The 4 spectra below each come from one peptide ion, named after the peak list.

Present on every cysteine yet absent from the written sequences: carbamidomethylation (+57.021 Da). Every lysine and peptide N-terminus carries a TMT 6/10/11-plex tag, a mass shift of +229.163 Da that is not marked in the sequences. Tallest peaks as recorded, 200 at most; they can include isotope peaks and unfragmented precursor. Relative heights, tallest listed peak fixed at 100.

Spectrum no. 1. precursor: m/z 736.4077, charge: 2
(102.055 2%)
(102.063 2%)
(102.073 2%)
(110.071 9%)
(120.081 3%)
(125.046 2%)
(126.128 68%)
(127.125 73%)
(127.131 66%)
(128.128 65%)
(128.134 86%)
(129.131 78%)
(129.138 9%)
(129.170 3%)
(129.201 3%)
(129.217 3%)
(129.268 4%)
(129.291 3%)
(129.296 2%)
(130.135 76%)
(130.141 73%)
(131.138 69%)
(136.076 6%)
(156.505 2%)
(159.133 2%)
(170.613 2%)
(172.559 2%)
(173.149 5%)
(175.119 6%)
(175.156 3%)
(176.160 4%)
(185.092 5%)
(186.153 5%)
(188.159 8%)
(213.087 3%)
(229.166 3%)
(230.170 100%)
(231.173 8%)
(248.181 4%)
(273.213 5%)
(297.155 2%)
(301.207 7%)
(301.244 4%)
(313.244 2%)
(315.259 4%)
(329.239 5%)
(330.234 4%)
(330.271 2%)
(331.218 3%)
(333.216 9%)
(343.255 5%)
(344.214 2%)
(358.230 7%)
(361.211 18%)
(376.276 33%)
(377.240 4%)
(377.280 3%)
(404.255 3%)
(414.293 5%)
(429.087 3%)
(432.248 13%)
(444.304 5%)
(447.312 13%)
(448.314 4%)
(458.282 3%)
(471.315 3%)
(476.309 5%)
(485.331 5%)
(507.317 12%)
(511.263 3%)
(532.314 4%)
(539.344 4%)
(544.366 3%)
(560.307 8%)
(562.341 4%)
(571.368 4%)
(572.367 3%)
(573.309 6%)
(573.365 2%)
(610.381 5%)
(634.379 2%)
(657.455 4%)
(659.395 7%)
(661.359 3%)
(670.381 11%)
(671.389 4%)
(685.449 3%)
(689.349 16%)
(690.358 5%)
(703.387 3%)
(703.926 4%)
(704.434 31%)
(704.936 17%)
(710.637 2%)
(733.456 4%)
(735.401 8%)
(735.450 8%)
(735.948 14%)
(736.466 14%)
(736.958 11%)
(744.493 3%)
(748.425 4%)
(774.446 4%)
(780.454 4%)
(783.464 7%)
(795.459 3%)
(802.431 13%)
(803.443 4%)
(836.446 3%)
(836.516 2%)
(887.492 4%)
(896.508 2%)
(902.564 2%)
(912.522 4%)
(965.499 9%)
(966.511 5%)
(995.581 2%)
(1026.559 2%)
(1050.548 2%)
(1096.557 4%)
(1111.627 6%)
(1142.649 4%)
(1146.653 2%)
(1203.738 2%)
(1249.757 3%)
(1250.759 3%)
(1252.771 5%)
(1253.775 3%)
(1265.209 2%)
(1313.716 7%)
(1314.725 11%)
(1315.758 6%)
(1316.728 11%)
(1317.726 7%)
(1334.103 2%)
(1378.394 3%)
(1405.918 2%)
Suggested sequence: MAQELYMK (99%)
Monoisotopic mass: 1470.7980 Da
Peaks accounted for: imm E 102.055; tag reporter 126.128; tag reporter 127.125; tag reporter 127.131; tag reporter 128.128; tag reporter 128.134; tag reporter 129.131; tag reporter 129.138; tag reporter 130.135; tag reporter 130.141; tag reporter 131.138; imm Y 136.076; intact tag 230.170; intact tag 13C 231.173; a1 333.216; b1 361.211; y1 376.276; y1 13C 377.280; a2 404.255; b2 432.248; y2 507.317; a3 532.314; b3 560.307; a4 661.359; y3 670.381; y3 13C 671.389; b4 689.349; b4 13C 690.358; y4 783.464; b5 802.431; b6 965.499; b6 13C 966.511

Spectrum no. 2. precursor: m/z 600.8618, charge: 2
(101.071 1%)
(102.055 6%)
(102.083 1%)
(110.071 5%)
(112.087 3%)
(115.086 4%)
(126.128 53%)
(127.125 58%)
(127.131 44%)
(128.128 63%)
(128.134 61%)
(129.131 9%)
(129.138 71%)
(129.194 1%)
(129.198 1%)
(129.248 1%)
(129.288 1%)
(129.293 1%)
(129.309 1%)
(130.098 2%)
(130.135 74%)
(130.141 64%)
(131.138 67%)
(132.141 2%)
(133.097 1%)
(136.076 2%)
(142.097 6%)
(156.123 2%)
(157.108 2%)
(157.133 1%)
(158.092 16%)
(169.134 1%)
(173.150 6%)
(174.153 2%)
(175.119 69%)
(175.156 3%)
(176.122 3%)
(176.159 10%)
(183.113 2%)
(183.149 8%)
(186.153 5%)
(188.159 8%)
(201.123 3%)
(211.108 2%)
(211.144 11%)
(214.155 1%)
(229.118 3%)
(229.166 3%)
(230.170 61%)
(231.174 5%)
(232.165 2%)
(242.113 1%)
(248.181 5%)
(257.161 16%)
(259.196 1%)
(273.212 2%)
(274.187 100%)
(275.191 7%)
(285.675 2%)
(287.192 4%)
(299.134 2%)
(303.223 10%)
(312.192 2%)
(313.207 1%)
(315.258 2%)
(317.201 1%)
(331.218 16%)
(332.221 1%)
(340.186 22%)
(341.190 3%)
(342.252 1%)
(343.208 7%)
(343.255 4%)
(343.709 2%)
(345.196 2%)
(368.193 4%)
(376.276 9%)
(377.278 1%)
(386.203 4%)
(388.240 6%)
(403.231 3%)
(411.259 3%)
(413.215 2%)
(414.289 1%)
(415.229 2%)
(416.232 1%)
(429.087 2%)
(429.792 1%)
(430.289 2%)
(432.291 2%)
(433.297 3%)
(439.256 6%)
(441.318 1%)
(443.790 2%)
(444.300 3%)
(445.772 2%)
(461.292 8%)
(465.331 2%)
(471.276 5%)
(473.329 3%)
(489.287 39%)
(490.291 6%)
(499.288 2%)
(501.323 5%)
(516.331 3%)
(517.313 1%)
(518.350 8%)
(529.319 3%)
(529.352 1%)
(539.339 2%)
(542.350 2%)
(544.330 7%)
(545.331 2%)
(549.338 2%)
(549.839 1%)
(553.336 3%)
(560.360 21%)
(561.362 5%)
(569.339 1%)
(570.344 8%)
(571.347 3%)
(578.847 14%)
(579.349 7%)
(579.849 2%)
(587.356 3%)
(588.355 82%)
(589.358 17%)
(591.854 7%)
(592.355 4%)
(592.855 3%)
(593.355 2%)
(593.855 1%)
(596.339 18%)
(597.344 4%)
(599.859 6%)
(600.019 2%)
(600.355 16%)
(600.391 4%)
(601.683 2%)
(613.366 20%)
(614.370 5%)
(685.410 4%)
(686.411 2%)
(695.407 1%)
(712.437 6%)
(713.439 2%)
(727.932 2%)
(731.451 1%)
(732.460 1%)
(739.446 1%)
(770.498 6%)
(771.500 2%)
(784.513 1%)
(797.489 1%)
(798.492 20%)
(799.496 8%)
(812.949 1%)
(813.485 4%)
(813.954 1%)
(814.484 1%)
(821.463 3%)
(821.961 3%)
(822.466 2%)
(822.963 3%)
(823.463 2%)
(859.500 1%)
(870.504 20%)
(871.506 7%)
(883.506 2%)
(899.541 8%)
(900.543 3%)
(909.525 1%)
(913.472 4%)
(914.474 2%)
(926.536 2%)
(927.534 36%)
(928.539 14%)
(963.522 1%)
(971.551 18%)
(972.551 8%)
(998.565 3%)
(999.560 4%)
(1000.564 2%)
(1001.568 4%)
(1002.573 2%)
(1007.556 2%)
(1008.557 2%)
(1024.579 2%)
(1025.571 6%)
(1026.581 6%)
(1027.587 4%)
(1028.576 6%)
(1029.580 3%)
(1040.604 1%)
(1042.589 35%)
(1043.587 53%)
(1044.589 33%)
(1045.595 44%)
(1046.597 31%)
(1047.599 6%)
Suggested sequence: TGTVPLEVR (99%)
Monoisotopic mass: 1199.7077 Da
Peaks accounted for: imm E 102.055; imm R-NH3 112.087; tag reporter 126.128; tag reporter 127.125; tag reporter 127.131; tag reporter 128.128; tag reporter 128.134; tag reporter 129.131; tag reporter 129.138; tag reporter 130.135; tag reporter 130.141; tag reporter 131.138; tag reporter 13C 132.141; y1-H2O 157.108; y1-NH3 158.092; y1 175.119; y1 13C 176.122; internal TV-H2O 183.113; internal PL-CO 183.149; internal TV 201.123; internal EV-H2O 211.108; internal PL 211.144; internal EV 229.118; intact tag 230.170; intact tag 13C 231.174; y2-NH3 257.161; y2 274.187; y2 13C 275.191; a1 303.223; b1 331.218; b1 13C 332.221; internal PLE 340.186; internal PLE 13C 341.190; y3-NH3 386.203; b2 388.240; y3 403.231; internal TVPL 411.259; internal VPLE 439.256; a3 461.292; b3-H2O 471.276; b3 489.287; b3 13C 490.291; y4-NH3 499.288; a4 560.360; a4 13C 561.362; b4-H2O 570.344; b4-H2O 13C 571.347; b4 588.355; b4 13C 589.358; p-H2O 2+ 591.854; p-H2O 2+ 13C 592.355; p-H2O 2+ 13C2 592.855; p-H2O 2+ 13C3 593.355; y5-NH3 596.339; y5-NH3 13C 597.344; y5 613.366; y5 13C 614.370; b5 685.410; b5 13C 686.411; y6-NH3 695.407; y6 712.437; y6 13C 713.439; a6 770.498; a6 13C 771.500; b6 798.492; b6 13C 799.496; y7 813.485; y7 13C 814.484; y8 870.504; y8 13C 871.506; a7 899.541; a7 13C 900.543; b7-H2O 909.525; b7 927.534; b7 13C 928.539

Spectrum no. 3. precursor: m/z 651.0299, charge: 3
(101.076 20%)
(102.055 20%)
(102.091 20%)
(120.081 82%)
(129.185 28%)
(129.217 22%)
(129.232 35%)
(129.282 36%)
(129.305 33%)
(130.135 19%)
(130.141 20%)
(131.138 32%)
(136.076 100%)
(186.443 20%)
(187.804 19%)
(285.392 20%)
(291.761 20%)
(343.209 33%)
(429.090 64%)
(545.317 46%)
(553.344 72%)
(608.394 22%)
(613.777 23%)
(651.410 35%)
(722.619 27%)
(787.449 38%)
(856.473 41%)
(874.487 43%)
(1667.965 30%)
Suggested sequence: VESLESLYFTPIPAR (90%)
Monoisotopic mass: 1950.0665 Da
Peaks accounted for: imm E 102.055; imm F 120.081; tag reporter 130.135; tag reporter 130.141; tag reporter 131.138; imm Y 136.076; y3 343.209; b3 545.317; y5 553.344; b5 787.449; b6-H2O 856.473; b6 874.487

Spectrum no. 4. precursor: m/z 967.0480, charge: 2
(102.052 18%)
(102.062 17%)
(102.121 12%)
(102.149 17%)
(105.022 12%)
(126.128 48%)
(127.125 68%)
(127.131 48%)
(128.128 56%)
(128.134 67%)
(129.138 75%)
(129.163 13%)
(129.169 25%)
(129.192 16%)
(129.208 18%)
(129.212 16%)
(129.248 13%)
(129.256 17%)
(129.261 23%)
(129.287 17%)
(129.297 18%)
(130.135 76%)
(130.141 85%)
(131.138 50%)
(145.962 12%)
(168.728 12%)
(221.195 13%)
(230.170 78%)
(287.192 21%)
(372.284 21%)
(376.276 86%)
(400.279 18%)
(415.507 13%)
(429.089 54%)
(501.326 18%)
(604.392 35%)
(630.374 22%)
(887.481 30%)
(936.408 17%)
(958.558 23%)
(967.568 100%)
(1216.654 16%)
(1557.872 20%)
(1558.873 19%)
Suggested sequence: GLTEQEVETILDK (99%)
Monoisotopic mass: 1932.0821 Da
Peaks accounted for: tag reporter 126.128; tag reporter 127.125; tag reporter 127.131; tag reporter 128.128; tag reporter 128.134; tag reporter 129.138; tag reporter 130.135; tag reporter 130.141; tag reporter 131.138; intact tag 230.170; b1 287.192; a2 372.284; y1 376.276; b2 400.279; b3 501.326; y3 604.392; b4 630.374; b6 887.481; p-NH3 2+ 958.558; b9 1216.654

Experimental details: The sample originates from Rattus norvegicus. RIPA lysis, TCEP reduction, iodoacetamide alkylation, methanol/chloroform precipitation, trypsin/LysC digestion, TMT10plex labelling and pooling, TiO2 phosphopeptide enrichment; nano RP-LC MS/MS on an LTQ Orbitrap Elite with C18 PepMap columns. Proteins were subjected to digestion with trypsin. Measured on LTQ Orbitrap Elite.